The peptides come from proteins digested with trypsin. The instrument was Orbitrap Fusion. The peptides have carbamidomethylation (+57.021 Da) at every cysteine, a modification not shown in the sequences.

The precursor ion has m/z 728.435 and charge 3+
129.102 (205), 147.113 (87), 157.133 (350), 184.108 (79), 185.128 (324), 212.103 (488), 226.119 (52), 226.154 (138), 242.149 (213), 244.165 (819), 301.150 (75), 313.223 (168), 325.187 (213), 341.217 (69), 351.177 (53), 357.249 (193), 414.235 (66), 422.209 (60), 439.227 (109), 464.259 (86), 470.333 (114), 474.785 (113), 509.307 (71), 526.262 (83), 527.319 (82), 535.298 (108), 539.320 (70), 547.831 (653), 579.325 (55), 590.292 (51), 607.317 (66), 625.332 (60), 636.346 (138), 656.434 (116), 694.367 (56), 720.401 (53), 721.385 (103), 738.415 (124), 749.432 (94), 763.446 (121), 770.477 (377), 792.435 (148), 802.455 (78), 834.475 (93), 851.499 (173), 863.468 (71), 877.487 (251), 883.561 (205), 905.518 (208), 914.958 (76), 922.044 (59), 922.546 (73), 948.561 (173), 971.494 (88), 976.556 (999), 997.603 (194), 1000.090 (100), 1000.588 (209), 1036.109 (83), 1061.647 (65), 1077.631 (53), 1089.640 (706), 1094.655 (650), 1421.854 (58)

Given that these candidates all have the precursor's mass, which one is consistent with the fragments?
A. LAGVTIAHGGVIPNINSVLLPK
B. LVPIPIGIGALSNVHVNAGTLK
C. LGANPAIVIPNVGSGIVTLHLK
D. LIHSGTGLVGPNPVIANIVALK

Answer: A

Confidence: confident, 99%
Fragment annotation:
* 976.56 = b11
* 244.17 = y2
* 1089.64 = b12
* 547.83 = y10 2+
* 1094.66 = y10
* 212.10 = internal-PN
* 770.48 = y7
* 157.13 = a2
* 185.13 = b2
* 877.49 = b10
* 325.19 = internal-IPN
* 242.15 = b3
* 1000.59 = y20 2+ 13C
* 905.52 = b19-NH3 2+
* 883.56 = y8
* 129.10 = y1-H2O
* 997.60 = y9
* 357.25 = y3
* 948.56 = a11
* 313.22 = a4
* 226.15 = y2-H2O
* 763.45 = b8
* 656.43 = y6
* 470.33 = y4
* 439.23 = internal-PNIN
* 1000.09 = y20 2+
* 147.11 = y1
* 526.26 = internal-PNINS
* 184.11 = internal-PN-CO
* 802.46 = b9-H2O
* 301.15 = internal-NSV
* 922.55 = y18 2+ 13C
* 539.32 = y10-NH3 2+
* 341.22 = b4
* 414.24 = internal-INSV
* 1061.65 = a12
* 625.33 = internal-PNINSV
* 922.04 = y18 2+
* 351.18 = internal-HGGV
* 1077.63 = y10-NH3